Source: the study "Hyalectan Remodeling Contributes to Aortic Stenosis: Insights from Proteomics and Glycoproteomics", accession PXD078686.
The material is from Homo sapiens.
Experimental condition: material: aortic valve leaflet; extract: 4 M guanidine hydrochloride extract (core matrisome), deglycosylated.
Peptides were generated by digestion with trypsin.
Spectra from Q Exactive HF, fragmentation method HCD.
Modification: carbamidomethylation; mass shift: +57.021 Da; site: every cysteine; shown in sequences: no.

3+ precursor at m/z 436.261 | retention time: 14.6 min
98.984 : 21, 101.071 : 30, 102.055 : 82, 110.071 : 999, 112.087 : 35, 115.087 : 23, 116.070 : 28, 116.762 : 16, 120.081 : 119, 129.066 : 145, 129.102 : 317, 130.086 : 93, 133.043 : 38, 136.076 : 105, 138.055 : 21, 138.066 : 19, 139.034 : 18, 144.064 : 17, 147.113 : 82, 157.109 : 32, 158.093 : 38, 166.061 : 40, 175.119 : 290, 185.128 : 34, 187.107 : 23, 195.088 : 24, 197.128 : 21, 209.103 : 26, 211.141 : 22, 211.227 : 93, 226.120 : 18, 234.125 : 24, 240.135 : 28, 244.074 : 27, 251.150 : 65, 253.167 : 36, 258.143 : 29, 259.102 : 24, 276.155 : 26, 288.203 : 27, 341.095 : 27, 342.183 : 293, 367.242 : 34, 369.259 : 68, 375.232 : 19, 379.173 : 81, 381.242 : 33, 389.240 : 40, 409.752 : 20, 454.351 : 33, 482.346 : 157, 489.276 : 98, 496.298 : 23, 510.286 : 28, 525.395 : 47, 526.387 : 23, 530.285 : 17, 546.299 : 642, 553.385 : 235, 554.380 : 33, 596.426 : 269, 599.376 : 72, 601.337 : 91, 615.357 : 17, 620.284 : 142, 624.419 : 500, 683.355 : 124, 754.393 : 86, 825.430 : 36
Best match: RVLIAAHGNSLR [confident]
Calculated mass: 1305.7630 Da | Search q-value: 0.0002 | Measured neutral mass: 1305.761 Da
Assigned peaks:
110.071  imm H
546.299  y5+
624.419  b6+
342.183  y6++
175.119  y1+
596.426  a6+
553.385  b5+
482.346  b4+
683.355  y6+
120.081  b2-NH3++
489.276  y4+
754.393  y7+
369.259  b3+
158.093  y1-NH3+
825.430  y8+
112.087  imm R-NH3
185.128  IA internal
454.351  a4+
381.242  b7++
157.109  y1-H2O+
510.286  b10++
288.203  y2+
209.103  AH internal
195.088  HG internal
259.102  GNS internal
409.752  b8++
375.232  y3+